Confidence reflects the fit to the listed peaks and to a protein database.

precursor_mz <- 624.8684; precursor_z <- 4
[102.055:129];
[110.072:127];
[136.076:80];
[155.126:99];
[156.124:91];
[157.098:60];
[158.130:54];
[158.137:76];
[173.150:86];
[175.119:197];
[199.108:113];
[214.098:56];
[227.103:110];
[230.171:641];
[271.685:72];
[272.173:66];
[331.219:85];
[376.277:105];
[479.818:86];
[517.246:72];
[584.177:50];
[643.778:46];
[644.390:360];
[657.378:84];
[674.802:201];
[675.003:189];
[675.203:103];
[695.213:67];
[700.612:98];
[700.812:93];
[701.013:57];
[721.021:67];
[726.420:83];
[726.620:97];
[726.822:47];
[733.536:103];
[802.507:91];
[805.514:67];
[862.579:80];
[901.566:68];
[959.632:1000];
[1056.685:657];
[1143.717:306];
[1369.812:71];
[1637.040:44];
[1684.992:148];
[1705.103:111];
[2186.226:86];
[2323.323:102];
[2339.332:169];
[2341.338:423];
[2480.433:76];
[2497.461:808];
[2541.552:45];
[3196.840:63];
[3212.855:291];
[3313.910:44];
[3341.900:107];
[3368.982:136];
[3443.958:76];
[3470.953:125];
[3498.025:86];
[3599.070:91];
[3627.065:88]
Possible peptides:
- (tmt)-GDDETLHK(tmt)NNALK(tmt)VVR (low, 60%)
- other (low, 40%)
Measured neutral mass: 2495.444 Da
Explained peaks: 230.171 = cleaved tag | 175.119 = y1 | 102.055 = imm E | 110.072 = imm H | 517.246 = b3 | 1637.040 = y10

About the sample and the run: Source organism: Homo sapiens. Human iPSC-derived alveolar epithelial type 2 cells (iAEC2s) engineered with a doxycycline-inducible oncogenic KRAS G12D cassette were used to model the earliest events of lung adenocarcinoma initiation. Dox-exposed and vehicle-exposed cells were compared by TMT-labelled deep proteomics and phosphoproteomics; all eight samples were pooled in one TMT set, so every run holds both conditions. Experimental condition: strain: iPSC line with NKX2-1 GFP and SFTPC tdTomato reporters; material: iPSC-derived alveolar epithelial type 2 cells; genotype: doxycycline-inducible KRAS G12D in AAVS1; extract: whole proteome; tmt mix: doxycycline vs vehicle. Peptides were produced with trypsin as the protease. Instrument = Q Exactive HF-X. Fragment peaks have been charge-reduced to 1+ wherever their charge could be determined.